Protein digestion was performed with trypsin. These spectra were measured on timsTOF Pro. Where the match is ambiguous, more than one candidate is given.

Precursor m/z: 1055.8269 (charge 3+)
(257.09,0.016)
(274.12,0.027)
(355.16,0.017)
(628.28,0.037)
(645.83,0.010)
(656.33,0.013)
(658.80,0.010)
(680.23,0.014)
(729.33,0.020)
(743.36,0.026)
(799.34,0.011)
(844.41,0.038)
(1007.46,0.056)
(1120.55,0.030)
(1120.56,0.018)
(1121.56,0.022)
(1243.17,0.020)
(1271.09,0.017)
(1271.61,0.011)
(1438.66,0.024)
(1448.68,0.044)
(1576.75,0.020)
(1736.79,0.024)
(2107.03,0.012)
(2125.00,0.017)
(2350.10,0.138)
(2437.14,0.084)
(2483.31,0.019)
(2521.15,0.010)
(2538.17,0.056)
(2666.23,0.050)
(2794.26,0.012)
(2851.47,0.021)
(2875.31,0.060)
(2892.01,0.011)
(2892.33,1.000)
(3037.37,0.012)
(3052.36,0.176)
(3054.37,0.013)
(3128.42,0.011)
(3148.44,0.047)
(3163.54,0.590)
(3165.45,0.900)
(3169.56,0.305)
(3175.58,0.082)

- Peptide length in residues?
  It contains 27 residues.

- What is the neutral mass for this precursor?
  Computed: 3164.459 Da. Method: (m/z − 1.00728) × 3.

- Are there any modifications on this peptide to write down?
  Yes. To be listed: carbamidomethylation on C2, carbamidomethylation on C13 and carbamidomethylation on C24.

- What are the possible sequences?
  IC[+57.0215]PEQTSPQQFLC[+57.0215]GNDGIIYTSAC[+57.0215]HLR
Certainty: 0.99
Alternative assignments: n/a

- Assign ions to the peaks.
  y5 = 656.33, y6 = 743.36, y7 = 844.41, y8 = 1007.46, y9 = 1120.56, y11^2+ = 645.83, y14 = 1576.75, y15 = 1736.79, y18 = 2125.00, y20 = 2350.10, y21 = 2437.14, y22 = 2538.17, y23 = 2666.23, y25 = 2892.33, y26 = 3052.36, b2 = 274.12, b5 = 628.28, b6 = 729.33, y22-NH3 = 2521.15, y25-NH3 = 2875.31, precursor = 3165.45, int(PEQ) = 355.16, y9 M+1 = 1121.56

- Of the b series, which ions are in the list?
  b2, b5 and b6.

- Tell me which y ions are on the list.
  y5, y6, y7, y8, y9, y11, y14, y15, y18, y20, y21, y22, y23, y25 and y26.